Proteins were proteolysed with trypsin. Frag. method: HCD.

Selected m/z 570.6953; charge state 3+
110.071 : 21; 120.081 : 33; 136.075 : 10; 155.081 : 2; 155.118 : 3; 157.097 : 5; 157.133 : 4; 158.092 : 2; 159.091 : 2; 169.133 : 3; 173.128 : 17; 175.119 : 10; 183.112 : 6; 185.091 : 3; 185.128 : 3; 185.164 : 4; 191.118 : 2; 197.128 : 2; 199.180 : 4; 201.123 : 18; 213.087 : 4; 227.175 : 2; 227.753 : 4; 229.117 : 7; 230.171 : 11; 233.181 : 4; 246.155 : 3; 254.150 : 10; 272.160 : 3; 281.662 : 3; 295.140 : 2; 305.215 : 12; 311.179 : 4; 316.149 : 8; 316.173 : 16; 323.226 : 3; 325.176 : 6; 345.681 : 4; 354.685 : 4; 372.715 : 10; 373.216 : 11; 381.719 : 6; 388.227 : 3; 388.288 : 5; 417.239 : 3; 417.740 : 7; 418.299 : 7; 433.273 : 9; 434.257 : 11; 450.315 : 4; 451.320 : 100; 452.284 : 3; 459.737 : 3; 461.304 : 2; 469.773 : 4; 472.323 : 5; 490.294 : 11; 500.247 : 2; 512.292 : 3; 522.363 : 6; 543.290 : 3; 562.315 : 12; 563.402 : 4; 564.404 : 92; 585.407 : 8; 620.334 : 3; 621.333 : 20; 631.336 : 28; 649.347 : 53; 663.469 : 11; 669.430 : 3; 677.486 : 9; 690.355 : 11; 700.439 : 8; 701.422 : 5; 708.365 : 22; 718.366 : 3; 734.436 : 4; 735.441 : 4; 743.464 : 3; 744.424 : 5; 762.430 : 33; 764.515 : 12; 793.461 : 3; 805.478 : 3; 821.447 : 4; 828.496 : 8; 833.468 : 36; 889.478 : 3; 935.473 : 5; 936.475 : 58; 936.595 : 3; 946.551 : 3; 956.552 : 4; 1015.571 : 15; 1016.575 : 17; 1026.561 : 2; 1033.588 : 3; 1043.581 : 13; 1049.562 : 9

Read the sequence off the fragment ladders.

The neutral mass calculated from the precursor m/z 570.6953 and charge 3+ is 1709.064 Da.

y ladder, read from the C-terminal end, beginning with water plus a proton (19.018):
y1 451.320: +432.302 = K(+304.21)
y2 564.404: +113.084 = L/I
y3 677.486: +113.082 = L/I
y4 764.515: +87.029 = S
From the final y ion to the whole peptide (MH+): 945.56 = an unread stretch

Take a proton (1.007) as the start and read the b series from the N-terminus:
b1 434.257: +433.250 = E with the terminal +304.21
b2 562.315: +128.058 = Q
b3 649.347: +87.032 = S
b4 762.430: +113.083 = L/I
b5 833.468: +71.038 = A
b6 946.551: +113.083 = L/I
b7 1033.588: +87.037 = S
Gap from the last b ion to MH+ - H2O: 658.47 = an unread stretch

[TMTpro]-EQSLALSILK[TMTpro] is the matched peptide, and its calculated mass is 1709.058 Da. The ladders do not distinguish L from I.

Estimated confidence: firm
Labelled peaks: internal LA-CO at 157.133 | internal SL-CO at 173.128 | internal SL-H2O at 183.112 | internal LA at 185.128 | internal IL-CO at 199.180 | internal SL at 201.123 | internal IL at 227.175 | internal SLA-H2O at 254.150 | internal SLA at 272.160 | cleaved tag at 305.215 | b1 at 434.257 | y1 at 451.320 | y7-H2O++ at 522.363 | b2 at 562.315 | y2 at 564.404 | b3-H2O at 631.336 | b3 at 649.347 | y3 at 677.486 | a4 at 734.436 | b4-H2O at 744.424 | b4 at 762.430 | y4 at 764.515 | a5 at 805.478 | b5 at 833.468 | b6 at 946.551 | b7-H2O at 1015.571 | b7-H2O isotope at 1016.575 | b7 at 1033.588